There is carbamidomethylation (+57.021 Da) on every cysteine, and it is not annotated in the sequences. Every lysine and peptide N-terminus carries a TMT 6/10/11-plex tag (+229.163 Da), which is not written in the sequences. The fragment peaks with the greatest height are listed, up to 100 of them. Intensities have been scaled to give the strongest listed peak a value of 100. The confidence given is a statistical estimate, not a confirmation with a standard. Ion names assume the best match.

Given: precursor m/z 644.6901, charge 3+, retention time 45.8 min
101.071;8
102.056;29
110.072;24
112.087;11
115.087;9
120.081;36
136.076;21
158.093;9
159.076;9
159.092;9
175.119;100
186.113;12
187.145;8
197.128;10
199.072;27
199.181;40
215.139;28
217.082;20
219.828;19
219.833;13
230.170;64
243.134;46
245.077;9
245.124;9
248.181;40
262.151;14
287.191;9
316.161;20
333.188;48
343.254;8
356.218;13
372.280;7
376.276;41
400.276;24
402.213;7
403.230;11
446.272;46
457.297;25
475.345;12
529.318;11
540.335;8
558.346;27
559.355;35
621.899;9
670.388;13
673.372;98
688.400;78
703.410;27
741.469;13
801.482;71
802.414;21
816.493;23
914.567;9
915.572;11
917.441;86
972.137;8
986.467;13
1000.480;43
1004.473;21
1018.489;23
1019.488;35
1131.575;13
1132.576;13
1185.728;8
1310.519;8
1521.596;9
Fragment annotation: imm. E (102.06), imm. R-17 (112.09), y1-17 (158.09), GT internal (159.08), y1 (175.12), TL-28 internal (187.15), TL-18 internal (197.13), TD-18 internal (199.07), TL internal (215.14), TD internal (217.08), intact tag (230.17), IE internal (243.13), DE internal (245.08), y2-17 (245.12), y2 (262.15), b1 (287.19), y3-17 (316.16), y3 (333.19), LIE internal (356.22), a2 (372.28), b2 (400.28), y4 (446.27), b3 (457.30), b4-18 (540.34), b4 (558.35), y5 (559.36), y6-18 (670.39), b5 (673.37), y6 (688.40), y7 (801.48), b6 (802.41), y8 (914.57), b7 (917.44), b8-18 (1000.48), b8 (1018.49), b9 (1131.58), b9 iso1 (1132.58)
ID: GLGTDEDTLIEILASR (prob. 99%)
Mods: only the fixed ones; Protein match: Annexin A1 (ANXA1, P04083); Protein's organism: Homo sapiens; Order not fixed by the main ion series: none

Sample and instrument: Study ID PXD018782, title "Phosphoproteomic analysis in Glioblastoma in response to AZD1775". The material is from Homo sapiens. Enzymatic digestion was performed using trypsin. These are HCD spectra.